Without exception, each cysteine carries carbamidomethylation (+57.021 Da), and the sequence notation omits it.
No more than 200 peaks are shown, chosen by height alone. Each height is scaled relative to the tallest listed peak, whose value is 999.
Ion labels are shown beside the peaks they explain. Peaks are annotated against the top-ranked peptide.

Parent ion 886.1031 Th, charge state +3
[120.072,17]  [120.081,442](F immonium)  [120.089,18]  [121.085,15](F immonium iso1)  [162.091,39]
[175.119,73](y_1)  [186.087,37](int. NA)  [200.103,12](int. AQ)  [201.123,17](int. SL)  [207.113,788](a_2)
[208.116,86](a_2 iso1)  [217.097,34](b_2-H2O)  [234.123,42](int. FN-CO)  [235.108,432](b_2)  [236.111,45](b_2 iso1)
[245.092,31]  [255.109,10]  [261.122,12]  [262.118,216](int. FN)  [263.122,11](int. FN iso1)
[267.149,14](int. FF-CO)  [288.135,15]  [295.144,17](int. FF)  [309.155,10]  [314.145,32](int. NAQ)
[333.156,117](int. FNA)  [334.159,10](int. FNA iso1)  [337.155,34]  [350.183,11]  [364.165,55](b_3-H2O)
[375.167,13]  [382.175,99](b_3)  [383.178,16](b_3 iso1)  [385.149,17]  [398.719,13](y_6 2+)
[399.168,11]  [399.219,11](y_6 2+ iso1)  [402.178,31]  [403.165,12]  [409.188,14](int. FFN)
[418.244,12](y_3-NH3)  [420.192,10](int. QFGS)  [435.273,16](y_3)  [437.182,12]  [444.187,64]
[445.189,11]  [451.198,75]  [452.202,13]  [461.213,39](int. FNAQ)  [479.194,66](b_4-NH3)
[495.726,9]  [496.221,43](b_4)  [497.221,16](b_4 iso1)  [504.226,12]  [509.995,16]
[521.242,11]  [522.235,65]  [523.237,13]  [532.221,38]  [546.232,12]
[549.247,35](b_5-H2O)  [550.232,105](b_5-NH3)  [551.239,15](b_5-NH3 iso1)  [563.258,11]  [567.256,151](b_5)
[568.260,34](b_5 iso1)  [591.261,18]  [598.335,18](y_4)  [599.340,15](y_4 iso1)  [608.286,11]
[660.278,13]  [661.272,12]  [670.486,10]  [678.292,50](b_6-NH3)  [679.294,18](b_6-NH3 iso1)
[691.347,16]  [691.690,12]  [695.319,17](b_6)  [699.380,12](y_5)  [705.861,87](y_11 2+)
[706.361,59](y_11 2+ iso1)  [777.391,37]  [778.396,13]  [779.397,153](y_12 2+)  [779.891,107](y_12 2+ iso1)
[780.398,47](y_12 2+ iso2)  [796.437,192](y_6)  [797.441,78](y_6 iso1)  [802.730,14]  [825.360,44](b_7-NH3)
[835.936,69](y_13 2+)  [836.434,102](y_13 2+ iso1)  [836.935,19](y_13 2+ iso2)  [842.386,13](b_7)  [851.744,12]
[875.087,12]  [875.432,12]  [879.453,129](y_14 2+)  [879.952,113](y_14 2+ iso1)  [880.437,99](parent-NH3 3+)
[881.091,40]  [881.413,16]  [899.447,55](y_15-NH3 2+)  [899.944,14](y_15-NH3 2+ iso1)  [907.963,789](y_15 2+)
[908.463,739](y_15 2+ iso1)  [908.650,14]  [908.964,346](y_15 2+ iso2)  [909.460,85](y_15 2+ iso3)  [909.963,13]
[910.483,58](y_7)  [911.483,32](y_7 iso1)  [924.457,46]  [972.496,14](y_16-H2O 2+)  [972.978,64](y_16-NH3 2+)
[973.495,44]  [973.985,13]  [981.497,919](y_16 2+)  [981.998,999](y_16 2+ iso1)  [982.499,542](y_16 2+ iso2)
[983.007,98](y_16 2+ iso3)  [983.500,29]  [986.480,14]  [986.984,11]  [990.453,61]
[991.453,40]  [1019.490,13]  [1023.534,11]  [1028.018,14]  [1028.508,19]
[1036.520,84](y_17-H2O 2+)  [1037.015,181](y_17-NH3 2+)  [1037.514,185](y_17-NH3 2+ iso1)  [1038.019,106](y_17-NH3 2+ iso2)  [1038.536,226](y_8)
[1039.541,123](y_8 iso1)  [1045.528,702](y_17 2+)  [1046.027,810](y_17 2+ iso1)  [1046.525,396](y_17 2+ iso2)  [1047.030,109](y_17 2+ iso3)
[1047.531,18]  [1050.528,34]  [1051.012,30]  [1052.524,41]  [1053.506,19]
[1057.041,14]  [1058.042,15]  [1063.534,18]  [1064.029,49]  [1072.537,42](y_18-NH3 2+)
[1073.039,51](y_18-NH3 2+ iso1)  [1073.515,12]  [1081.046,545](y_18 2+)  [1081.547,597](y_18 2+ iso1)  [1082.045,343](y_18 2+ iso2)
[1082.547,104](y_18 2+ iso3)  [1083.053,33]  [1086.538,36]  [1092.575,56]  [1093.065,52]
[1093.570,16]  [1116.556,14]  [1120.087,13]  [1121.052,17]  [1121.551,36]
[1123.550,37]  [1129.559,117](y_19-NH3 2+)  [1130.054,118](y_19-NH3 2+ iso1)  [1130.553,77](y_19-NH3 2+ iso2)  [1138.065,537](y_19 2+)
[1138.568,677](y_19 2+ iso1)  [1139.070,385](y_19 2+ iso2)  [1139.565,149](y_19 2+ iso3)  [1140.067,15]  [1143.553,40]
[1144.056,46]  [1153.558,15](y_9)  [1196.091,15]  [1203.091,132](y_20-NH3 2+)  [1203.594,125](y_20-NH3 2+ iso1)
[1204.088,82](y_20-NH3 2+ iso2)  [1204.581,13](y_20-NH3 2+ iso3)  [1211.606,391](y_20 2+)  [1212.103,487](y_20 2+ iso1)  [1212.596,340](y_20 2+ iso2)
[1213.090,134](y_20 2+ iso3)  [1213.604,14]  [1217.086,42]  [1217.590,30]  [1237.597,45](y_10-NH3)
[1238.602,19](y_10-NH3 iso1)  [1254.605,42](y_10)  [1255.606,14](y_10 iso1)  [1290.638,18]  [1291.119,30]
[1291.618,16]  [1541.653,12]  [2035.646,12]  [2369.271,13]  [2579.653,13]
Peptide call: SFFNAQFGSLFRTDQNPTYFLR, high, 99%
Modified residues: none | Theoretical neutral mass: 2655.2870 Da | Precursor error: +0.2 ppm | Protein's organism: Homo sapiens | Measured neutral mass: 2655.287 Da | Residues the ladder does not order: S1-F2, F20-L21

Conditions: The origin of the sample is Homo sapiens. For digestion, trypsin was used. Precursors were fragmented using HCD.